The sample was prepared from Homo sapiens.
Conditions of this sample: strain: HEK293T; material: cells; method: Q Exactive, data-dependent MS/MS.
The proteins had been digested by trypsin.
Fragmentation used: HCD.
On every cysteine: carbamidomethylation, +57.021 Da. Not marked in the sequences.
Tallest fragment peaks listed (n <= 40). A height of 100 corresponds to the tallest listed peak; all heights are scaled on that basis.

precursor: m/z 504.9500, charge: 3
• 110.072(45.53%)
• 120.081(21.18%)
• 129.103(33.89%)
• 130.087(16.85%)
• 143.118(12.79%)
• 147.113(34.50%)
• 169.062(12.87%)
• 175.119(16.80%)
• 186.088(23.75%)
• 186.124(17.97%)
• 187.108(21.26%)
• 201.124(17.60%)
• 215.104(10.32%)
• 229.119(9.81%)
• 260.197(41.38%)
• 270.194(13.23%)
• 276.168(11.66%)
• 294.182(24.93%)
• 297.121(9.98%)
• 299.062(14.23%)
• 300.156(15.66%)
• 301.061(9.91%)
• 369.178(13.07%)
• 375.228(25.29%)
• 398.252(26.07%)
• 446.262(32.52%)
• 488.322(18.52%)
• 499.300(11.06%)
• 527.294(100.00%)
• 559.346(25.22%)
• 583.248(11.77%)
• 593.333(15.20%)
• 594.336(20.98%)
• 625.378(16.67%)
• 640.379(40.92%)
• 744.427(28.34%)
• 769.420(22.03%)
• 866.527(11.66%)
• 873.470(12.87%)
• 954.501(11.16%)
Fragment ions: y1 = 147.11, y2 = 260.20, y3 = 375.23, y4 = 446.26, y5 = 559.35, y7 = 744.43, y8 = 873.47, b2 = 270.19, b3 = 398.25, b4 = 527.29, b5 = 640.38, b6 = 769.42, b8 = 954.50, y1-H2O = 129.10, y1-NH3 = 130.09, a4 = 499.30, int GQ = 186.09, int DL-CO = 201.12, int DL = 229.12, int LEG = 300.16
Candidate: RLQELEGQIADLK
Confidence in the match: highly likely
Chemical formula: C65H113N19O22; Intensity explained: 62%; Bond coverage: 10 of 12; Order not shown by the fragments: R1-L2, G7-Q8